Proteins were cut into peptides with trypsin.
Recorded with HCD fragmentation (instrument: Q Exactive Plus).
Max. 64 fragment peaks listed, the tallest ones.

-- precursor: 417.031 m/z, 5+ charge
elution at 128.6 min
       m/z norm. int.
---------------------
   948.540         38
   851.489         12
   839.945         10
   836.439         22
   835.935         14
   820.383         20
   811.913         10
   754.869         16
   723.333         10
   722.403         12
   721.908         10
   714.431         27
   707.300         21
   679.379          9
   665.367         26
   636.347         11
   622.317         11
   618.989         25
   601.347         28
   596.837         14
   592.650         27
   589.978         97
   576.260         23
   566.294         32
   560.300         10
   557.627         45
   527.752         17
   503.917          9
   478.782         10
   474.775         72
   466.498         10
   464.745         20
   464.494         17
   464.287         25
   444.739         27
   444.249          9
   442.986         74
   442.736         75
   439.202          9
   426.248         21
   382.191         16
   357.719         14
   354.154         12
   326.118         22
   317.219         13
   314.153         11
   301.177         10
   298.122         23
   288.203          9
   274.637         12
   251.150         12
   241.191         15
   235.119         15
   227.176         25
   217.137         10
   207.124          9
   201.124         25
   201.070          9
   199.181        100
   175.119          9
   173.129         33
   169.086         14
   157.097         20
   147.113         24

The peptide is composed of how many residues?
The peptide has 17 residues.

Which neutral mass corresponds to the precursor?
2080.119 Da, which is the difference m/z − 1.00728 multiplied by 5.

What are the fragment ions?
147.113 (y1+ +K), 317.219 (y3+ +GL), 464.287 (y4+ +F), 601.347 (y5+ +H), 301.177 (y5++), 714.431 (y6+ +L), 357.719 (y6++), 851.489 (y7+ +H), 426.248 (y7++), 948.540 (y8+ +P), 474.775 (y8++), 596.837 (y10++ +ML), 665.367 (y11++ +H), 721.908 (y12++ +L), 835.935 (y13++ +C(+125.05)), 557.627 (y13+++), 589.978 (y14+++ +P), 618.989 (y15+++ +S), 227.176 (b2+ +LL), 199.181 (a2+), 173.129 (LS-CO internal), 201.124 (LS internal), 207.124 (PH-CO internal), 235.119 (PH internal), 251.150 (LH internal), 298.122 (PC(+125.05)-CO internal), 326.118 (PC(+125.05) internal), 382.191 (LHM internal), 439.202 (PC(+125.05)L internal), 576.260 (PC(+125.05)LH internal), 707.300 (PC(+125.05)LHM internal), 820.383 (PC(+125.05)LHML internal), 836.439 (y13++ M+1)

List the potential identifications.
LLSPC(+125.05)LHMLPHLHFGLK
Confidence: almost certain, 99%